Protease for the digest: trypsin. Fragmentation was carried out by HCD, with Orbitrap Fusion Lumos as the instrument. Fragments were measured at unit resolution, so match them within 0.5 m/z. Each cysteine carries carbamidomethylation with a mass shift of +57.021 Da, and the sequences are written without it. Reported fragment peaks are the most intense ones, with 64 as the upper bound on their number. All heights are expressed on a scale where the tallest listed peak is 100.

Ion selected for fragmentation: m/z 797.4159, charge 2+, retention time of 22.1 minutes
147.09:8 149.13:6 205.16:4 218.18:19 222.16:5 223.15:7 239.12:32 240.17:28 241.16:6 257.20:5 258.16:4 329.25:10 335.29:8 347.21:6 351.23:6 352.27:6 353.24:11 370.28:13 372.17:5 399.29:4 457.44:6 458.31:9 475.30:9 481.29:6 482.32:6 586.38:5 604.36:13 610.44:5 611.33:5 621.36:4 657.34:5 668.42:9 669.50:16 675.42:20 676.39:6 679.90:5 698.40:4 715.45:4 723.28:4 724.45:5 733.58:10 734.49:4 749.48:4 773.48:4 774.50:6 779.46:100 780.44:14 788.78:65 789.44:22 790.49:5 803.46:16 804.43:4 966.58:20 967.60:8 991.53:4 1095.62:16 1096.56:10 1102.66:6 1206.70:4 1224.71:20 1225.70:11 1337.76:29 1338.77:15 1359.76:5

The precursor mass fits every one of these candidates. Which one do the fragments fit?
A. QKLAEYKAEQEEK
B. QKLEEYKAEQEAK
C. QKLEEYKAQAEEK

B (QKLEEYKAEQEAK).

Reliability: 0.99
Fragment matches:
147.09  y1
218.18  y2
347.21  y3
475.30  y4
604.36  y5
675.42  y6
803.46  y7
966.58  y8
1095.62  y9
1224.71  y10
1337.76  y11
669.50  y11²⁺
733.58  y12²⁺
257.20  b2
370.28  b3
457.44  y4-H2O
458.31  y4-NH3
586.38  y5-H2O
657.34  y6-H2O
1206.70  y10-H2O
239.12  b2-H2O
353.24  b3-NH3
481.29  b4-H2O
482.32  b4-NH3
610.44  b5-H2O
611.33  b5-NH3
773.48  b6-H2O
774.50  b6-NH3
1102.66  b9-NH3
1359.76  b11-NH3
329.25  y3-H2O or y6-H2O²⁺
788.78  prec-H2O²⁺
676.39  y6 isotope
804.43  y7 isotope
967.60  y8 isotope
1096.56  y9 isotope
1225.70  y10 isotope
1338.77  y11 isotope